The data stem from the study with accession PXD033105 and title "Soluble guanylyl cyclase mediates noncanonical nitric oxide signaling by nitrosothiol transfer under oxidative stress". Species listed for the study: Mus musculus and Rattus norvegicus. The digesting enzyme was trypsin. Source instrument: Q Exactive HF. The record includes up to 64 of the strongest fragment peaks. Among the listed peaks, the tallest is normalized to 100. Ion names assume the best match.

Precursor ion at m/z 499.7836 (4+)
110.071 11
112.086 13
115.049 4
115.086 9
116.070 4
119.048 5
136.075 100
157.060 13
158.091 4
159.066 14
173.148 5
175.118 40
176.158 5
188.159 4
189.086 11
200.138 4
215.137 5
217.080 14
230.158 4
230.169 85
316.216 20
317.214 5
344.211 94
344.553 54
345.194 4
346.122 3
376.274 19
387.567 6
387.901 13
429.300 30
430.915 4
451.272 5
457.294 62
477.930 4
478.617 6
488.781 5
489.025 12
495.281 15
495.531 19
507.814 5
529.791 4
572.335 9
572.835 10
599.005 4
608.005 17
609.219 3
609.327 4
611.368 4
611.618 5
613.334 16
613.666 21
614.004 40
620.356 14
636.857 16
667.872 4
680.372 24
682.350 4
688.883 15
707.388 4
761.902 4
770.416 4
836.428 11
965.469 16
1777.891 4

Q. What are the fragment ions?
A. 112.086 immonium R-NH3, 136.075 immonium Y, 158.091 y1-NH3, 175.118 y1, 189.086 internal SE-CO, 217.080 internal SE, 230.169 tag ion, 316.216 a1, 317.214 y3 2+, 344.211 b1, 344.553 y6 3+, 346.122 internal SEE, 387.567 y7 3+, 429.300 a2, 451.272 y5-NH3 2+, 457.294 b2, 495.281 precursor-H2O 4+, 495.531 precursor-NH3 4+, 507.814 y6-NH3 2+, 572.335 y7-NH3 2+, 572.835 y7-NH3 2+ M+1, 608.005 b11 3+, 620.356 b3, 636.857 y8-NH3 2+, 680.372 y9-NH3 2+, 682.350 b9 2+, 688.883 y9 2+, 707.388 b4, 761.902 y10-NH3 2+, 770.416 y10 2+, 836.428 b5, 965.469 b6

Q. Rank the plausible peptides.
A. [+229.1629]-NIYSEELRETK[+229.1629]R
Posterior probability: 99%

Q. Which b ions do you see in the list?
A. b1, b2, b3, b4, b5, b6, b9 and b11.

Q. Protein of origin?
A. Prelamin-A/C (Lmna, P48678, Mus musculus), residues 209 to 220; the same sequence is also encoded elsewhere (other genes: 2).

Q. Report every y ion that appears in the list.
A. y1, y3, y6, y7, y9 and y10.